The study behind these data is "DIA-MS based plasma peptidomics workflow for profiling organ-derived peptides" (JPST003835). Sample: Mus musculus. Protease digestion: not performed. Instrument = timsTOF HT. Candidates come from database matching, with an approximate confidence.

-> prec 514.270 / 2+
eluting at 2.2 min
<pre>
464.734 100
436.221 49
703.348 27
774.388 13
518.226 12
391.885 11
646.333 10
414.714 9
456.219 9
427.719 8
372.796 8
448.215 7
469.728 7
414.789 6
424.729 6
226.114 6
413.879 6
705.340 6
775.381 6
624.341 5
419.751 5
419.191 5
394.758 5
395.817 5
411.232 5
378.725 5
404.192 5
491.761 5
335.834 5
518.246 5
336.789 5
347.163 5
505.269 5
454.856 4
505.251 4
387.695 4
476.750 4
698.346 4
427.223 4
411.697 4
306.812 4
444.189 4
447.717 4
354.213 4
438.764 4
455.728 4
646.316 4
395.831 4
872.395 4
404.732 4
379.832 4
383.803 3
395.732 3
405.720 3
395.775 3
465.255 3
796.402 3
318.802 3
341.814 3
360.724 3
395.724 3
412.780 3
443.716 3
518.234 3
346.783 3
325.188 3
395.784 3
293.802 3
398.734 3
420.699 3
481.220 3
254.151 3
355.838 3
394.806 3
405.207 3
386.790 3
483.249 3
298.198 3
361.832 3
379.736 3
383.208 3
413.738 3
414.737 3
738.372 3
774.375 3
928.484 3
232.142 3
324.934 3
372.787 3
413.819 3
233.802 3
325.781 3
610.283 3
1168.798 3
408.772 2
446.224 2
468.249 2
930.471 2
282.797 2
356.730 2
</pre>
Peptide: VGPAGKNGDRG (almost certain, 99%)
PTMs: none | Chemical formula: C41H70N16O15 | Calculated monoisotopic mass: 1026.5207 Da | Intensity explained: 45% | Protein match: Collagen alpha-1(I) chain (Col1a1, P11087) | Protein positions: 1046-1056 | Stretches of unproven order: none
Fragment assignments: 232.142 y2 | 254.151 b3 | 325.188 b4 | 347.163 y3 | 354.213 int. PAGK | 387.695 y8^2 | 404.192 y4 | 427.223 y9-H2O^2 | 436.221 y9^2 | 455.728 y10-H2O^2 | 456.219 y10-NH3^2 | 464.734 y10^2 | 476.750 b10^2 | 505.269 p-H2O^2 | 518.234 y5 | 624.341 b7 | 646.333 y6 | 703.348 y7 | 774.388 y8 | 796.402 b9